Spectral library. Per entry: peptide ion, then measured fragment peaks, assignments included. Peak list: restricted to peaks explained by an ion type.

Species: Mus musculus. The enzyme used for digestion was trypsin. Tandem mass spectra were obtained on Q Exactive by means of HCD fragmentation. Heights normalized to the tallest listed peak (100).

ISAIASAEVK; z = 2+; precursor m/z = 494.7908
72.081[16] imm. V
84.045[5] imm. E-18
84.081[9] imm. K-17
86.097[100] imm. L/I
102.055[4] imm. E
129.103[12] y1-18
130.087[5] y1-17
147.113[9] y1
157.134[6] int. AI-28
159.077[3] int. SA
173.129[9] a2
183.113[7] b2-18
185.129[3] int. AI
201.124[8] b2
229.119[3] int. EV
244.166[2] a3
246.182[2] y2
254.151[6] b3-18
272.162[3] b3
533.294[2] y5
604.330[7] y6
717.421[3] y7
788.453[5] y8
875.489[7] y9
Probability: 99%

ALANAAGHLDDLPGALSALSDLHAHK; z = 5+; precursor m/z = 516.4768
185.129[62] b2
226.119[73] int. PGA
266.161[25] y2-18
284.172[56] y2
329.183[21] int. GALS
355.208[21] y3
404.208[23] y7^2+
460.751[52] y8^2+
472.925[34] y14^3+
492.269[21] y4
496.270[39] y9^2+
525.253[26] b11^2+
539.786[100] y10^2+
596.328[21] y11^2+
660.358[33] y13^2+
708.881[28] y14^2+
720.380[30] y6
807.414[76] y7
920.493[33] y8
991.534[21] y9
1049.504[54] b11
1078.563[20] y10
1162.576[45] b12
Probability: 99%